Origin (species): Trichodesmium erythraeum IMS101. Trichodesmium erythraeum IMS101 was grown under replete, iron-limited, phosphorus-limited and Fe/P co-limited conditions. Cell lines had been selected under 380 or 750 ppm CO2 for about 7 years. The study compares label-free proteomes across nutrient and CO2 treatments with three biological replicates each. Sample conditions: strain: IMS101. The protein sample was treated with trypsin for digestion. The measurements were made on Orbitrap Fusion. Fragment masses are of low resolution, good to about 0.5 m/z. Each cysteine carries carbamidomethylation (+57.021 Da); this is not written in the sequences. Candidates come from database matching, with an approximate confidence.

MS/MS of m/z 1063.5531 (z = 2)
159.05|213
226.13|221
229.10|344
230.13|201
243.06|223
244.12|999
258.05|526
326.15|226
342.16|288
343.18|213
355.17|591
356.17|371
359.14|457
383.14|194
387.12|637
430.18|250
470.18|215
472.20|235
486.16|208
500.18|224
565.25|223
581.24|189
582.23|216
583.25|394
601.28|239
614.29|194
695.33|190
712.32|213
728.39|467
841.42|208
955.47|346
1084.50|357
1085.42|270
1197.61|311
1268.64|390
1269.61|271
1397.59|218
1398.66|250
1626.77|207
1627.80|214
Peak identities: y2 244.12; y4 486.16; y5 614.29; y6 728.39; y7 841.42; y8 955.47; y9 1084.50; y10 1197.61; y11 1268.64; y12 1397.59; y14 1626.77; b2 159.05; b3 258.05; b4 387.12; b5 500.18; b6 601.28; b13 1398.66; y2-H2O 226.13; y3-H2O 355.17; b6-H2O 583.25; b7-NH3 712.32; a4 359.14; a5 472.20; y9 isotope 1085.42; y11 isotope 1269.61; y14 isotope 1627.80
Best match: SAVEITQEALENINQLEPK, probability 0.99
Mods: none | Monoisotopic mass: 2125.0903 Da | Precursor mass error: +0.6 ppm | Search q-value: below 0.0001 | Protein match: Glutamyl-tRNA(Gln) amidotransferase subunit A (gatA, Q113L8) | Species: Trichodesmium erythraeum | Order not shown by the fragments: S1-A2, L16-E17, P18-K19